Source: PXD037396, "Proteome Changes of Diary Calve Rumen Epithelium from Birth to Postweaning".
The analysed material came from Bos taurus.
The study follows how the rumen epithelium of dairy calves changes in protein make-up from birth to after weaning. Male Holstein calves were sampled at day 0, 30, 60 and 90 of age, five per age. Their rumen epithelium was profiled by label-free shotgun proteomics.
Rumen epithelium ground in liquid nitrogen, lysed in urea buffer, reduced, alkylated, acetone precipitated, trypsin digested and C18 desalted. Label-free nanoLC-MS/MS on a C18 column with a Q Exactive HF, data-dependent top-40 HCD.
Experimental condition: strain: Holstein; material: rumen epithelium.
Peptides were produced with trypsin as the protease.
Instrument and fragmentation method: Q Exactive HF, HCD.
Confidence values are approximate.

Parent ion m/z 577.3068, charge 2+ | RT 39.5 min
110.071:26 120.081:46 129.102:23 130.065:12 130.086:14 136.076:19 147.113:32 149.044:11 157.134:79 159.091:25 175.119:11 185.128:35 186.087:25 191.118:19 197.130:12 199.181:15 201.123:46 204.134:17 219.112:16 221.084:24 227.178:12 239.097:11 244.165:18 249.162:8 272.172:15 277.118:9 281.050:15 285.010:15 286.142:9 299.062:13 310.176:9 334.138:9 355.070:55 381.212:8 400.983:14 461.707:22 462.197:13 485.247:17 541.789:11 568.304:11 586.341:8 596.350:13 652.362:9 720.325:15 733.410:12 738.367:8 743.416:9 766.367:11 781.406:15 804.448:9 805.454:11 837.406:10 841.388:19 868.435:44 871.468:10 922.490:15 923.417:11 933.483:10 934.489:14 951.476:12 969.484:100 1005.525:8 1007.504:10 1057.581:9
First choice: ALTSELEALGK and a sodium ion in place of a proton (+21.982 Da), position not fixed by the fragments (90%)
Protein match: 17beta-estradiol 17-dehydrogenase (HSD17B13, Q29RS1) | Protein positions: 198-208 | Organism: Bos taurus | Neutral mass: 1152.599 Da
Peak assignments: 147.113 is y1, 204.134 is y2, 652.362 is y6, 781.406 is y7, 868.435 is y8, 969.484 is y9, 485.247 is y9^2+, 541.789 is y10^2+, 185.128 is b2, 766.367 is b7, 837.406 is b8, 1007.504 is b10, 129.102 is y1-H2O, 130.086 is y1-NH3, 951.476 is y9-H2O, 157.134 is a2, 738.367 is a7, 568.304 is precursor-H2O^2+